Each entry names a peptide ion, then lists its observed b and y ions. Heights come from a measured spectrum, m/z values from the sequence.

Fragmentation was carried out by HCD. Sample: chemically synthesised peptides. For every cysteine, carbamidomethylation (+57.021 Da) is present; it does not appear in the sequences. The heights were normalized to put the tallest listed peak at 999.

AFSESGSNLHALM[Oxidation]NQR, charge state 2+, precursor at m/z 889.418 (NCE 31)
175.119 238 y1
219.113 479 b2
306.145 255 b3
672.328 642 y12++
677.340 508 y5
748.377 999 y6
780.365 561 y14++
885.436 674 y7
998.520 303 y8
1030.459 393 b10
1101.496 299 b11
1343.648 390 y12

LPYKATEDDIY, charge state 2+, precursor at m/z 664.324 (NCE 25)
182.081 674 y1
211.144 58 b2
295.165 162 y2
374.207 22 b3
402.219 8 b7++
459.732 31 b8++
502.302 43 b4
517.245 866 b9++
525.219 6 y4
559.256 7 y9++
573.787 243 b10++
607.782 202 y10++
654.262 7 y5
674.387 38 b6
803.430 59 b7
918.457 73 b8
954.441 22 y8
1033.484 999 b9
1117.505 71 y9
1146.568 365 b10
1214.558 70 y10

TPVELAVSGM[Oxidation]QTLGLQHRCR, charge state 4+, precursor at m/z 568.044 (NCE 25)
175.119 48 y1
427.219 53 b4
463.741 336 y7++
472.571 141 y11+++
491.578 87 y12+++
520.283 564 y8++
520.589 276 y13+++
540.303 63 b5
570.806 675 y9++
611.340 281 b6
634.836 999 y10++
708.353 64 y11++
710.408 283 b7
736.864 171 y12++
780.380 416 y13++

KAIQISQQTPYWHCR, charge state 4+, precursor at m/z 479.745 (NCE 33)
175.119 180 y1
200.139 53 b2
221.145 51 b4++
236.608 25 y3++
306.806 48 y6+++
313.223 201 b3
321.203 88 b6++
329.648 60 y4++
335.150 334 y2
411.179 134 y5++
441.282 541 b4
459.706 758 y6++
472.209 725 y3
510.229 196 y7++
554.366 374 b5
641.398 94 b6
658.288 781 y4
681.804 21 y10++
769.457 52 b7
821.351 395 y5
918.404 999 y6
1019.452 170 y7
1147.510 46 y8

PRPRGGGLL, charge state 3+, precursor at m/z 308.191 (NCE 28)
132.102 335 y1
254.161 108 b2
282.672 10 b5++
311.183 20 b6++
339.693 999 b7++
396.235 219 b8++
678.379 76 b7

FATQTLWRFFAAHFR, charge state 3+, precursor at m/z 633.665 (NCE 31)
175.119 83 y1
219.113 276 b2
301.164 14 y5++
320.160 44 b3
322.187 17 y2
448.219 13 b4
459.246 25 y3
502.769 14 b8++
526.283 71 y8++
530.283 53 y4
601.320 94 y5
619.323 207 y9++
675.865 199 y10++
726.388 544 y11++
748.389 41 y6
790.418 361 y12++
840.942 999 y13++
876.460 407 y14++
895.457 35 y7

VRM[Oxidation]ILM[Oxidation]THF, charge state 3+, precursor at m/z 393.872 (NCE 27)
166.086 999 y1
202.110 140 b3++
258.652 81 b4++
303.145 347 y2
403.212 361 b3
404.193 167 y3
516.296 709 b4
551.228 553 y4
629.380 126 b5
664.312 147 y5

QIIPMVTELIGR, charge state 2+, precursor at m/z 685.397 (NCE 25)
175.119 6 y1
232.140 21 y2
242.150 333 b2
345.224 7 y3
355.234 254 b3
458.309 8 y4
508.284 483 y9++
564.826 133 y10++
583.327 5 b5
587.351 24 y5
682.396 7 b6
688.399 105 y6
787.467 67 y7
918.508 34 y8
1015.560 999 y9
1128.645 210 y10

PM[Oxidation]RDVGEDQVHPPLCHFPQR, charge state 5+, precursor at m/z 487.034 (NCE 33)
175.119 181 y1
200.619 85 y3++
258.615 116 b4++
274.153 55 y4++
303.178 40 y2
308.150 15 b5++
342.682 37 y5++
384.531 98 y9+++
400.230 999 y3
401.182 36 b7++
422.698 36 y6++
427.528 62 b11+++
430.217 25 y10+++
458.695 80 b8++
459.879 29 b12+++
479.240 44 y7++
516.224 35 b4
522.724 174 b9++
527.766 186 y8++
529.924 69 b14+++
544.268 21 y13+++
547.299 252 y4
572.259 40 b10++
576.293 535 y9++
583.268 19 b15+++
606.290 42 y15+++
615.292 31 b5
640.788 115 b11++
644.822 49 y10++
684.358 75 y5
689.314 30 b12++
694.356 31 y11++
794.383 145 b14++
844.388 40 y6
874.398 66 b15++
916.383 47 b8
957.472 23 y7
958.465 22 y16++
1044.442 46 b9
1054.525 30 y8
1143.510 39 b10
1280.569 26 b11

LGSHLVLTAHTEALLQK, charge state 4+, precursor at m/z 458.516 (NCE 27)
147.113 82 y1
171.113 43 b2
254.648 13 b5++
258.145 35 b3
275.171 34 y2
388.255 31 y3
395.204 118 b4
401.737 25 y7++
470.267 81 y8++
501.340 12 y4
505.785 26 y9++
508.288 52 b5
519.631 31 b15+++
525.307 174 y14+++
554.318 95 y15+++
556.309 136 y10++
562.318 10 b16+++
565.819 10 b11++
572.377 47 y5
573.325 999 y16+++
607.356 64 b6
612.851 224 y11++
630.341 37 b12++
662.385 163 y12++
665.859 206 b13++
701.419 55 y6
718.927 140 y13++
722.401 53 b14++
787.457 9 y14++
802.467 107 y7
939.526 27 y8

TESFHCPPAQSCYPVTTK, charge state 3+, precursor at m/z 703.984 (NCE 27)
147.113 25 y1
231.098 343 b2
248.160 94 y2
318.130 17 b3
349.208 188 y3
354.700 23 y6++
381.647 85 b6++
430.174 207 b7++
434.715 53 y7++
448.277 28 y4
478.231 88 y8++
478.700 170 b8++
514.219 190 b9++
542.261 59 y9++
545.329 733 y5
578.248 245 b10++
602.257 90 b5
621.764 115 b11++
626.306 64 y11++
674.832 152 y12++
701.779 21 b12++
708.393 510 y6
754.847 27 y13++
762.288 496 b6
823.377 59 y14++
859.340 132 b7
868.423 414 y7
940.427 391 y16++
955.455 999 y8
1004.948 29 y17++
1027.430 528 b9
1083.514 318 y9
1154.551 100 y10
1155.489 159 b10
1242.521 56 b11
1348.657 138 y12

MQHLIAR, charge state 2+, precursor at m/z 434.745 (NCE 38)
175.119 999 y1
246.156 195 y2
260.106 66 b2
305.195 407 y5++
359.240 482 y3
397.165 102 b3
472.324 805 y4
609.383 633 y5
737.442 35 y6